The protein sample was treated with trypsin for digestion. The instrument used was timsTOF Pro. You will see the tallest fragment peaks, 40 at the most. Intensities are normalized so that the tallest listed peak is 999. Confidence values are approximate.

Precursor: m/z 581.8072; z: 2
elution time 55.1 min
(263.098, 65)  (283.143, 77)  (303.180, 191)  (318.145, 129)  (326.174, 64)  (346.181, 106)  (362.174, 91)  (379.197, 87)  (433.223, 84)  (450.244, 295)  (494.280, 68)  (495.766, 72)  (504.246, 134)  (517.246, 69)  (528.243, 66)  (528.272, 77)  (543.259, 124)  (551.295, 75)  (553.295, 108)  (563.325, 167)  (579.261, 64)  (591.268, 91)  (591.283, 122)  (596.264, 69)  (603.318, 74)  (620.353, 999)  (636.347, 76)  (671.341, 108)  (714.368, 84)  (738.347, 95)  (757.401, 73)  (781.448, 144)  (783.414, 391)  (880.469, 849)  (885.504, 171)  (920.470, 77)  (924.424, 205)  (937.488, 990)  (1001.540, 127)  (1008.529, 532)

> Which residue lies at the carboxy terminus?
Arginine, R.

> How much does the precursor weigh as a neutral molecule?
It is 1161.600 Da, since (m/z − 1.00728) × 2 gives that value.

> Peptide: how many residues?
The peptide is 12 residues long.

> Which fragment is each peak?
303.180 (y3) | 450.244 (y4) | 563.325 (y5) | 620.353 (y6) | 783.414 (y7) | 880.469 (y8) | 937.488 (y9) | 1008.529 (y10) | 553.295 (y11^2+) | 283.143 (b4) | 543.259 (b6) | 433.223 (y4-NH3) | 603.318 (y6-NH3) | 920.470 (y9-NH3) | 318.145 (internal GPY)

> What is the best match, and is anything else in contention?
GPAGPYGIFAGR
Estimated confidence: near certain

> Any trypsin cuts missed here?
There are none.